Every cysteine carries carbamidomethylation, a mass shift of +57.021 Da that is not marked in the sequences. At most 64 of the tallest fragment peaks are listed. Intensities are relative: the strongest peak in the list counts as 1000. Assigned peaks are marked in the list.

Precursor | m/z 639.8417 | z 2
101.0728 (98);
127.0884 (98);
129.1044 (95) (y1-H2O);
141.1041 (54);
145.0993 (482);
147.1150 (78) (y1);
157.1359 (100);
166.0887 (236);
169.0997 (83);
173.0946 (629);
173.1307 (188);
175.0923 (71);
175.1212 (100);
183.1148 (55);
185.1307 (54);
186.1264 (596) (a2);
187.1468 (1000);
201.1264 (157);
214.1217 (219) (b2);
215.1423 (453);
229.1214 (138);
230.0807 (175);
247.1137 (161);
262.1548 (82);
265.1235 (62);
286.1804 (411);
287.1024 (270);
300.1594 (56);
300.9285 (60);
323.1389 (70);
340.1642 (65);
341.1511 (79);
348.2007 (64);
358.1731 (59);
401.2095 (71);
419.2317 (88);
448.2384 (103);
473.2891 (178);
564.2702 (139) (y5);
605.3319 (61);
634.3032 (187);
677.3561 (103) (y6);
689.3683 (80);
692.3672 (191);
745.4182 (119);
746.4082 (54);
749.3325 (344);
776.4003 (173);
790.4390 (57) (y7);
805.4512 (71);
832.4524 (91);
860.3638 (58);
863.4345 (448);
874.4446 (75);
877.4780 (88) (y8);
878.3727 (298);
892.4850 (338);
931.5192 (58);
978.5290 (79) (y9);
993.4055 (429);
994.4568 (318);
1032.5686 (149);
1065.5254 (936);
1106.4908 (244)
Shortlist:
- NVSTSLISNDTK (99%)
Molecular formula: C52H91N15O22
Monoisotopic mass: 1277.6463 Da
Error: +17.6 ppm
Intensity explained: 12%
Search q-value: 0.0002
Protein match: ABC transporter permease (BTBSAS_50134, A0A1D2LMK8)
Protein positions: 418-429
Further peaks fit a co-eluting peptide: TALDENGEWSR, charge 2, m/z 639.30; its peaks: b2 173.09, y1 175.12, y2 262.15, b3 286.18, b4 401.21, y3 448.24, y5 634.30

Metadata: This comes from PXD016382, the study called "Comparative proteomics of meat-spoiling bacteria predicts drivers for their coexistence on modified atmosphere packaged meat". Sample conditions: material: bacterial cells; medium: meat simulation medium; time: exponential growth phase. The sample was digested using trypsin. Measured on Q Exactive HF-X (HCD).